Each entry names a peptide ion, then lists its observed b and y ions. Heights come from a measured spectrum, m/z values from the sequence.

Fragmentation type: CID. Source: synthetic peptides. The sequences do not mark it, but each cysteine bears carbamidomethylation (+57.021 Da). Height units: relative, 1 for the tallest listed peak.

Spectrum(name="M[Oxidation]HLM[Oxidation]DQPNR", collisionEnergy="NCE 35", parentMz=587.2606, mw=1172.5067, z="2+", peaks=[(175.12, 0.023, "y1"), (285.10, 0.302, "b2"), (289.16, 0.024, "y2"), (315.15, 0.001, "y5++"), (330.63, 0.001, "b5++"), (386.21, 0.397, "y3"), (394.66, 0.002, "b6++"), (398.19, 0.210, "b3"), (443.18, 0.002, "b7++"), (445.21, 0.001, "y7++"), (513.74, 0.088, "y8++"), (514.27, 1.000, "y4"), (545.22, 0.108, "b4"), (629.30, 0.152, "y5"), (660.25, 0.639, "b5"), (776.34, 0.338, "y6"), (788.31, 0.279, "b6"), (885.36, 0.008, "b7"), (889.42, 0.470, "y7"), (999.40, 0.033, "b8"), (1026.48, 0.021, "y8")])

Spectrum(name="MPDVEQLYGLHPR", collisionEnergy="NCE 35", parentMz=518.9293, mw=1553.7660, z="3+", peaks=[(175.12, 0.028, "y1"), (205.12, 0.036, "y3++"), (229.10, 0.041, "b2"), (261.66, 0.020, "y4++"), (272.17, 0.232, "y2"), (290.17, 0.090, "y5++"), (344.13, 0.051, "b3"), (371.70, 0.173, "y6++"), (409.23, 0.289, "y3"), (428.25, 0.063, "y7++"), (443.20, 0.075, "b4"), (492.27, 0.103, "y8++"), (522.31, 0.011, "y4"), (556.80, 0.283, "y9++"), (572.24, 0.057, "b5"), (579.34, 0.630, "y5"), (606.33, 0.396, "y10++"), (642.31, 0.240, "b11++"), (663.84, 1.000, "y11++"), (690.83, 0.006, "b12++"), (700.30, 0.196, "b6"), (742.40, 0.305, "y6"), (813.38, 0.261, "b7"), (855.48, 0.047, "y7"), (976.44, 0.022, "b8"), (983.54, 0.021, "y8"), (1033.47, 0.073, "b9"), (1112.58, 0.007, "y9"), (1146.55, 0.028, "b10"), (1211.65, 0.001, "y10")])

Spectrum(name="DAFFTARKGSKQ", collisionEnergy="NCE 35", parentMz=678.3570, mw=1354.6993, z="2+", peaks=[(275.17, 0.026, "y2"), (334.14, 0.060, "b3"), (352.21, 0.001, "y6++"), (362.20, 0.016, "y3"), (405.20, 0.003, "b7++"), (419.22, 0.044, "y4"), (469.25, 0.004, "b8++"), (481.21, 0.019, "b4"), (497.76, 0.012, "b9++"), (511.79, 0.171, "y9++"), (541.27, 0.043, "b10++"), (547.32, 0.064, "y5"), (582.26, 0.032, "b5"), (585.32, 0.179, "y10++"), (605.32, 1.000, "b11++"), (620.84, 0.512, "y11++"), (653.29, 0.009, "b6"), (703.42, 0.040, "y6"), (774.46, 0.093, "y7"), (809.39, 0.056, "b7"), (875.51, 0.165, "y8"), (937.49, 0.093, "b8"), (994.51, 0.044, "b9"), (1022.57, 0.102, "y9"), (1081.54, 0.061, "b10"), (1169.64, 0.008, "y10"), (1209.64, 0.123, "b11")])

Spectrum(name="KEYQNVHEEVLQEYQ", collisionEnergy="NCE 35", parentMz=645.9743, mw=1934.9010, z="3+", peaks=[(258.14, 0.001, "b2"), (275.14, 0.003, "b4++"), (310.14, 0.044, "y2"), (332.16, 0.001, "b5++"), (421.21, 0.019, "b3"), (439.18, 0.014, "y3"), (450.22, 0.002, "b7++"), (514.74, 0.001, "b8++"), (549.27, 0.006, "b4"), (567.24, 0.017, "y4"), (579.26, 0.006, "b9++"), (628.80, 0.034, "b10++"), (637.31, 0.010, "y10++"), (663.31, 0.002, "b5"), (680.33, 0.009, "y5"), (685.34, 0.069, "b11++"), (694.33, 0.001, "y11++"), (749.37, 0.166, "b12++"), (758.36, 0.001, "y12++"), (762.38, 0.003, "b6"), (779.39, 0.002, "y6"), (813.89, 0.414, "b13++"), (895.42, 1.000, "b14++"), (899.44, 0.002, "b7"), (904.41, 0.005, "y14++"), (908.44, 0.001, "y7"), (1028.48, 0.002, "b8"), (1037.48, 0.001, "y8"), (1157.52, 0.001, "b9"), (1174.54, 0.001, "y9"), (1256.59, 0.001, "b10"), (1369.67, 0.001, "b11"), (1626.78, 0.001, "b13")])

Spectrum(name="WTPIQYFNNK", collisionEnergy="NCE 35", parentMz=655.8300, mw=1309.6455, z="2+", peaks=[(261.16, 0.021, "y2"), (288.13, 0.157, "b2"), (343.17, 0.001, "y5++"), (375.20, 0.035, "y3"), (385.19, 0.002, "b3"), (407.20, 0.001, "y6++"), (463.74, 0.003, "y7++"), (498.27, 0.020, "b4"), (512.27, 1.000, "y8++"), (522.27, 0.064, "y4"), (562.79, 0.037, "y9++"), (626.33, 0.032, "b5"), (685.33, 0.086, "y5"), (789.39, 0.025, "b6"), (813.39, 0.123, "y6"), (926.47, 0.026, "y7"), (936.46, 0.019, "b7"), (1023.53, 0.726, "y8"), (1050.50, 0.007, "b8"), (1124.57, 0.007, "y9"), (1164.55, 0.005, "b9")])

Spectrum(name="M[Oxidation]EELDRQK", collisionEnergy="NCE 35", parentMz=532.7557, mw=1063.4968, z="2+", peaks=[(273.65, 0.024, "y4++"), (275.17, 0.064, "y2"), (277.09, 0.206, "b2"), (330.20, 0.027, "y5++"), (394.72, 0.243, "y6++"), (395.67, 0.061, "b6++"), (406.13, 0.362, "b3"), (431.27, 1.000, "y3"), (459.24, 0.219, "y7++"), (459.70, 0.219, "b7++"), (519.21, 0.267, "b4"), (546.30, 0.339, "y4"), (634.24, 0.513, "b5"), (659.38, 0.363, "y5"), (788.43, 0.394, "y6"), (790.34, 0.089, "b6"), (917.47, 0.126, "y7"), (918.40, 0.218, "b7")])

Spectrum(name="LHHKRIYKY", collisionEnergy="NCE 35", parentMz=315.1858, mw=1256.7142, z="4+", peaks=[(172.77, 0.002, "b4+++"), (182.08, 0.039, "y1"), (194.61, 0.026, "b3++"), (224.81, 0.008, "b5+++"), (237.12, 0.426, "y3++"), (248.15, 0.001, "y5+++"), (251.15, 0.077, "b2"), (258.66, 0.023, "b4++"), (293.67, 0.012, "y4++"), (310.18, 0.003, "y2"), (336.53, 0.263, "y7+++"), (336.71, 0.263, "b5++"), (359.55, 0.163, "b8+++"), (382.22, 1.000, "y8+++"), (388.21, 0.008, "b3"), (393.25, 0.002, "b6++"), (435.76, 0.086, "y6++"), (473.24, 0.001, "y3"), (474.78, 0.012, "b7++"), (504.29, 0.045, "y7++"), (538.83, 0.001, "b8++"), (572.82, 0.003, "y8++"), (586.32, 0.001, "y4"), (672.41, 0.001, "b5")])

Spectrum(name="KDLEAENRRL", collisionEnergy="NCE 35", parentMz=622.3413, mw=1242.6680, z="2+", peaks=[(244.13, 0.012, "b2"), (279.15, 0.001, "b5++"), (288.20, 0.012, "y2"), (344.20, 0.001, "y5++"), (357.21, 0.005, "b3"), (379.72, 0.067, "y6++"), (444.24, 0.191, "y7++"), (444.30, 0.191, "y3"), (478.74, 0.002, "b8++"), (486.26, 0.018, "b4"), (500.78, 1.000, "y8++"), (556.79, 0.158, "b9++"), (557.29, 0.158, "b5"), (558.29, 0.200, "y9++"), (558.35, 0.200, "y4"), (686.34, 0.036, "b6"), (687.39, 0.011, "y5"), (758.43, 0.039, "y6"), (800.38, 0.003, "b7"), (887.47, 0.004, "y7"), (956.48, 0.015, "b8"), (1000.55, 0.003, "y8"), (1112.58, 0.001, "b9"), (1115.58, 0.002, "y9")])

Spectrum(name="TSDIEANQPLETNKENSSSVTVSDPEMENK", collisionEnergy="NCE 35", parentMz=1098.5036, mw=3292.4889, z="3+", peaks=[(390.20, 0.022, "y3"), (417.20, 0.020, "b4"), (475.20, 0.016, "y8++"), (521.24, 0.014, "y4"), (546.24, 0.082, "b5"), (575.26, 0.024, "y10++"), (617.28, 0.078, "b6"), (650.28, 0.022, "y5"), (668.31, 0.022, "y12++"), (711.82, 0.125, "y13++"), (731.32, 0.049, "b7"), (747.33, 0.623, "y6"), (755.34, 0.005, "y14++"), (812.36, 0.029, "y15++"), (835.90, 0.030, "b15++"), (859.38, 0.265, "b8"), (862.36, 0.332, "y7"), (876.88, 0.015, "y16++"), (892.92, 0.085, "b16++"), (936.43, 0.072, "b17++"), (940.93, 0.103, "y17++"), (949.39, 1.000, "y8"), (979.95, 0.074, "b18++"), (997.95, 0.100, "y18++"), (1023.47, 0.267, "b19++"), (1048.46, 0.748, "y9"), (1048.48, 0.748, "y19++"), (1073.00, 0.283, "b20++"), (1149.51, 0.911, "y10"), (1173.06, 0.227, "b22++"), (1198.56, 0.154, "b11"), (1218.07, 0.690, "y22++"), (1248.58, 0.200, "y11"), (1274.09, 0.392, "b24++"), (1282.10, 0.088, "y23++"), (1299.61, 0.062, "b12"), (1322.61, 0.021, "b25++"), (1335.61, 0.218, "y12"), (1339.12, 0.345, "y24++"), (1374.64, 0.338, "y25++"), (1413.65, 0.077, "b13"), (1422.64, 0.172, "y13"), (1439.16, 0.364, "y26++"), (1495.70, 0.107, "y27++"), (1509.67, 0.037, "y14"), (1517.18, 0.068, "b28++"), (1541.74, 0.021, "b14"), (1553.21, 0.041, "y28++"), (1574.20, 0.152, "b29++"), (1596.73, 0.044, "y29++"), (1623.72, 0.055, "y15"), (1670.79, 0.032, "b15"), (1784.83, 0.029, "b16"), (1871.86, 0.035, "b17")])